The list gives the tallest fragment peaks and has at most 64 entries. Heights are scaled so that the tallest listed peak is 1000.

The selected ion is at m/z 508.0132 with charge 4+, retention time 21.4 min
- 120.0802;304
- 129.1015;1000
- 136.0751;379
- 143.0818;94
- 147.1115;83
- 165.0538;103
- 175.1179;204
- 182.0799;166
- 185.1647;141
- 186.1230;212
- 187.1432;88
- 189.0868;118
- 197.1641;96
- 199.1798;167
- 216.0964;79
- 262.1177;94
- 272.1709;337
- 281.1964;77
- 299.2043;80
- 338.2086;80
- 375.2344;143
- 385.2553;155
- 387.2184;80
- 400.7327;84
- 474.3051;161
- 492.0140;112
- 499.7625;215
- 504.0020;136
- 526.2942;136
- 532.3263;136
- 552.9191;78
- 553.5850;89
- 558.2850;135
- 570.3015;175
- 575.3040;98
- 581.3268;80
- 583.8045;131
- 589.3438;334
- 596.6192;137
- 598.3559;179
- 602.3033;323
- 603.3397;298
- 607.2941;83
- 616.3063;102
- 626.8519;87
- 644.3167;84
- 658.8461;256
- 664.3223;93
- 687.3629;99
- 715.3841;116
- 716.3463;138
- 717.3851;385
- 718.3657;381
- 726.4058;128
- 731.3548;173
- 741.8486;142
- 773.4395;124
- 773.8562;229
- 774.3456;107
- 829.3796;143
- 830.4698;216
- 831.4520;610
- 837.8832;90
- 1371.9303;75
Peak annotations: imm. F at 120.08, y1 at 175.12, y2 at 272.17, y3 at 385.26, precursor-CH4SO++++ at 492.01, y9-CH4SO++ at 526.29, y4 at 532.33, y9++ at 558.29, b5-NH3 at 581.33, y5 at 589.34, y15+++ at 596.62, b5 at 598.36, y10-NH3++ at 607.29, y12++ at 716.35, y6 at 726.41, y13++ at 773.86, y14-NH3++ at 829.38, y14++ at 837.88
Candidate sequences:
#1 KLLQDSNDM(ox)KNHGFIPR (prob. 99%)
Formula: C87H141N27O27S; Calculated mass: 2028.0211 Da; Precursor error: +1.3 ppm; Protein: Transcription termination factor 2 (CELE_F54E12.2, G5EEW5); Taxon: Caenorhabditis elegans

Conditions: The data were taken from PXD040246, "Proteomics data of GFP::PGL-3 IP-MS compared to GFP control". The sample originates from Caenorhabditis elegans. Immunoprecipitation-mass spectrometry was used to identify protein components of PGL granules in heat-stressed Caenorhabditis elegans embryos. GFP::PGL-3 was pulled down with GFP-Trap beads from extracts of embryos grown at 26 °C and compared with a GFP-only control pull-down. The sample: material: embryos; treatment: heat stress (26 °C); extract: GFP-Trap immunoprecipitation. The protease used was trypsin. Setup: Orbitrap Exploris 480, HCD.